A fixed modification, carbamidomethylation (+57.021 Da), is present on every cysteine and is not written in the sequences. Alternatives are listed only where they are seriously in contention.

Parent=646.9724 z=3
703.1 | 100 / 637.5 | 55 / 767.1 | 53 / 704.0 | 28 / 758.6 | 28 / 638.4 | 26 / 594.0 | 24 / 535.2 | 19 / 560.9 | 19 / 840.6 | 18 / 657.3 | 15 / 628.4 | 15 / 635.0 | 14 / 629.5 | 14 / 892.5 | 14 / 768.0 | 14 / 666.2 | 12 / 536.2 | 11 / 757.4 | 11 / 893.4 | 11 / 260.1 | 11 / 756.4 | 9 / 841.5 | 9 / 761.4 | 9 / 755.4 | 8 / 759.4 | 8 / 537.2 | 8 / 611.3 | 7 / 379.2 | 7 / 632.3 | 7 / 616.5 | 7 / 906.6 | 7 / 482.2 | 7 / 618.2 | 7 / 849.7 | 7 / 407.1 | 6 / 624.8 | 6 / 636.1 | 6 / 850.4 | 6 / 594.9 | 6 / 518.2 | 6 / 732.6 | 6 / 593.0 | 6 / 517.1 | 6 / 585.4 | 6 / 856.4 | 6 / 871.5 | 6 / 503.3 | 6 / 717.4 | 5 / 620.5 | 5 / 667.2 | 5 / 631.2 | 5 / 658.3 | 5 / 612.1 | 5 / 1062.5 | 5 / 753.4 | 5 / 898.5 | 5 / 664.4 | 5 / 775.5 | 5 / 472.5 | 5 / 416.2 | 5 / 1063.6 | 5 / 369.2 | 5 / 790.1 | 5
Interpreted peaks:
ion	m/z
y5	611.3
y10++	594.0
y11++ +S	637.5
y12++ +M	703.1
y13++ +Q	767.1
y14++ +F	840.6
y14+++	560.9
b3 +SGD	260.1
b4 +F	407.1
b5 +Q	535.2
b6 +M	666.2
b7 +S	753.4
y11-H2O++	628.4
b5-H2O	517.1
b5-NH3	518.2
b6 M+1	667.2
Interpretation: SGDFQMSPYTDVPKNPR - strong, 90%
PTMs: none
Chemical formula: C84H127N23O28S
Calculated mass: 1937.8942 Da
Mass error: +0.6 ppm
Backbone bonds with an ion: 6 of 16
Observed mass: 1937.895 Da
Residues whose order the peaks leave open: S1-D3, P8-V12, P13-R17

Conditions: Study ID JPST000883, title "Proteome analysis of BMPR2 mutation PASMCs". The biological source of the sample is Mus musculus. Sample conditions: material: pulmonary artery smooth muscle cells; treatment: hypoxia. Protein cleavage by trypsin. MS/MS acquired on Orbitrap Fusion ETD. The fragment scans are low resolution (about ±0.5 m/z).